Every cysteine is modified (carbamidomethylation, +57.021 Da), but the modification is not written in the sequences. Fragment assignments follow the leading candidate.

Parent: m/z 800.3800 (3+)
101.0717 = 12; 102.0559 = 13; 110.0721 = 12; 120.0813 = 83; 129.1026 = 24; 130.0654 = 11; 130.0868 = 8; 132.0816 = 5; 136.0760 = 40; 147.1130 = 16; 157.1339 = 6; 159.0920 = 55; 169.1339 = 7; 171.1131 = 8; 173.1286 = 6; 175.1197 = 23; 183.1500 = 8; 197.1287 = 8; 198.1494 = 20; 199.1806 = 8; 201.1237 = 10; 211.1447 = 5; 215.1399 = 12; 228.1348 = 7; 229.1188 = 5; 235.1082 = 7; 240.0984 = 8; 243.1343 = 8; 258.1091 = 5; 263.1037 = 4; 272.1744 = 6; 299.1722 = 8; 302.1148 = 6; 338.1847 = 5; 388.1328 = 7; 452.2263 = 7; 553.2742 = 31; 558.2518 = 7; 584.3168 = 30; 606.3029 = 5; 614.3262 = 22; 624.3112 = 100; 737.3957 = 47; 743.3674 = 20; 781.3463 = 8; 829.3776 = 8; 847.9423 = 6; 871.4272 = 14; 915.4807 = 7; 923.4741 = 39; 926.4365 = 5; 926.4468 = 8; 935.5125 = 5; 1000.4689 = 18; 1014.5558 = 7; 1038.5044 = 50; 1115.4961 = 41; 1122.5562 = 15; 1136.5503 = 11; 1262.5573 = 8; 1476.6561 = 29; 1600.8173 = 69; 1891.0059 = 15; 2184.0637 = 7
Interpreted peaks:
y5	624.31
immonium F	120.08
immonium W	159.09
y8	1038.50
y6	737.40
b9	1115.50
immonium Y	136.08
y7	923.47
y4	553.27
b12	1476.66
y1	175.12
b5	614.33
b6	743.37
b8	1000.47
b7	871.43
immonium E	102.06
internal EI-CO	215.14
immonium Q	101.07
b10	1262.56
internal EQ-H2O	240.10
internal EI	243.13
b9++	558.25
internal DF-CO	235.11
y3	452.23
internal DW	302.11
y5-H2O	606.30
y2	338.18
internal EQ	258.11
internal DF	263.10
Best match: TRNEIEQEDFVDWLATNYR 99%
PTMs: none
Molecular formula: C105H155N29O36
Error: -0.3 ppm
Backbone bonds with an ion: 14 of 18
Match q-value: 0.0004
Protein: Eukaryotic peptide chain release factor subunit 1 (ERF1, Q9NAX8)
Residues: 368-386
Taxon: Trypanosoma brucei

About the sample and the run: The analysed material came from Trypanosoma brucei. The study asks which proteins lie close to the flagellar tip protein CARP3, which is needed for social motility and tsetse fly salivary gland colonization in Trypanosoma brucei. Recorded for this sample: material: cells; time: bloodstream form. Enzymatic digestion was performed using trypsin. The mass spectrometer was Q Exactive. Charge deconvolution was applied to those fragments whose charge was readable.